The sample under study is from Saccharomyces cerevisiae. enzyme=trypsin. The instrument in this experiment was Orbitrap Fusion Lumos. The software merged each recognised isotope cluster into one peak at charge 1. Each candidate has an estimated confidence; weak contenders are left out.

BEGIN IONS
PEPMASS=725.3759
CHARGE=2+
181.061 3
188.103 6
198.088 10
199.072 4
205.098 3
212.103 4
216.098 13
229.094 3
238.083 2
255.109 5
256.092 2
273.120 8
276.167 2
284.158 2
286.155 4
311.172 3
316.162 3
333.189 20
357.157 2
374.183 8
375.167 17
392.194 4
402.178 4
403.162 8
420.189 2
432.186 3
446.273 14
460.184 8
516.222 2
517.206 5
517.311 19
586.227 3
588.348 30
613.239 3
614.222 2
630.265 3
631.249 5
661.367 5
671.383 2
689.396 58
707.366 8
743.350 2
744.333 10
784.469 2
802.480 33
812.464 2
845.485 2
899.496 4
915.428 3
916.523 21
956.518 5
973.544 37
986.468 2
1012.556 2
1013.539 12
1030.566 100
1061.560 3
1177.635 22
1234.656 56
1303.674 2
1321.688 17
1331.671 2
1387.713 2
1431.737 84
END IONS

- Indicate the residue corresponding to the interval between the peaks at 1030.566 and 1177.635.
  The distance between the peaks is 147.069, which fits the residue mass of phenylalanine (F), 147.068.

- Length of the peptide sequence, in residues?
  Number of residues: 15.

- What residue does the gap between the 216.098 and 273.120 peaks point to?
  Between the peaks lies a gap of 57.022, matching glycine (G), for which the residue mass is 57.021.

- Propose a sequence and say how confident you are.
  QSGFGGNLTAALGTR, confident, 99%

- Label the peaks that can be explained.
  188.103 [a(2)], 198.088 [b(2)-H2O], 199.072 [b(2)-NH3], 205.098 [internal-GF], 216.098 [b(2)], 229.094 [internal-GGN], 255.109 [b(3)-H2O], 256.092 [b(3)-NH3], 273.120 [b(3)], 276.167 [y(2)], 316.162 [y(3)-NH3], 333.189 [y(3)], 392.194 [a(4)], 402.178 [b(4)-H2O], 403.162 [b(4)-NH3], 420.189 [b(4)], 446.273 [y(4)], 460.184 [b(5)-NH3], 516.222 [b(6)-H2O], 517.206 [b(6)-NH3], 517.311 [y(5)], 588.348 [y(6)], 630.265 [b(7)-H2O], 631.249 [b(7)-NH3], 671.383 [y(7)-H2O], 689.396 [y(7)], 743.350 [b(8)-H2O], 744.333 [b(8)-NH3], 784.469 [y(8)-H2O], 802.480 [y(8)], 899.496 [y(9)-NH3], 915.428 [b(10)-H2O], 916.523 [y(9)], 956.518 [y(10)-NH3], 973.544 [y(10)], 986.468 [b(11)-H2O], 1012.556 [y(11)-H2O], 1013.539 [y(11)-NH3], 1030.566 [y(11)], 1177.635 [y(12)], 1234.656 [y(13)], 1303.674 [y(14)-H2O], 1321.688 [y(14)]

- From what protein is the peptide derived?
  Protein FMP52, mitochondrial (FMP52, P40008), residues 161 to 175.

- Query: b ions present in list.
  b2, b3 and b4.

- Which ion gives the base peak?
  Assignment for m/z 1030.566: y(11), i.e. the last 11 residues (GGNLTAALGTR), charge 1+.